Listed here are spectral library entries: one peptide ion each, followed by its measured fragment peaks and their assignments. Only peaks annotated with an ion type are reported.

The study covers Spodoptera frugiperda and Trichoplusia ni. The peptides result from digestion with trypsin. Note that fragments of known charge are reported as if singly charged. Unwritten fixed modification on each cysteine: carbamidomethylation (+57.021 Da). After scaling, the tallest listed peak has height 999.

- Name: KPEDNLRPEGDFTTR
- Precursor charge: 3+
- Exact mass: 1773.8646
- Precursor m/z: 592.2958
|MZ|I|Annotation|
|:---|:---|:---|
|120.081|70|imm F|
|169.097|47|b3-H2O++|
|175.119|157|y1|
|226.155|50|b2|
|524.283|170|y4|
|696.335|65|y6|
|922.426|166|y8|
|1191.607|56|y10|
|1305.652|225|y11|
|1420.678|190|y12|
|1531.708|65|y13-H2O|
|1549.721|260|y13|
|1629.754|55|y14-NH3|
|1646.773|999|y14|
//
Assignment confidence: 99%